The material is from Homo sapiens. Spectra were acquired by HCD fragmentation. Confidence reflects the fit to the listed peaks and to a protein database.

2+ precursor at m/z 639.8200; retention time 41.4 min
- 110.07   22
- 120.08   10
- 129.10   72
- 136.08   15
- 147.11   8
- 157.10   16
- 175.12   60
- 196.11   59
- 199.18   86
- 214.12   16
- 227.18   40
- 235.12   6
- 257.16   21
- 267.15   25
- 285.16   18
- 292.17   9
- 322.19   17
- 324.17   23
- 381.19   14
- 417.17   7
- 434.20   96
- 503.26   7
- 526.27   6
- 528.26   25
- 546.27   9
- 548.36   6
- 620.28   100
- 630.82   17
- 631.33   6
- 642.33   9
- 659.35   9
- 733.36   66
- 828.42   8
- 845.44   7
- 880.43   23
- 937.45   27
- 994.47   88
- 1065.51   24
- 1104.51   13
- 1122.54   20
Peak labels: imm. F 120.08; y1 175.12; y4-17 417.17; y4 434.20; b6 546.27; y5 620.28; parent-18^2 630.82; b7-17 642.33; y6 733.36; b8-17 828.42; b8 845.44; y7 880.43; y8 937.45; y9 994.47; y10 1065.51; y11 1122.54
Leading candidate: RGAGGFLWGSDR (99%)
Modified residues: none
Elemental formula: C56H83N19O16
Calculated monoisotopic mass: 1277.6265 Da
Taxon: Homo sapiens
Neutral mass: 1277.625 Da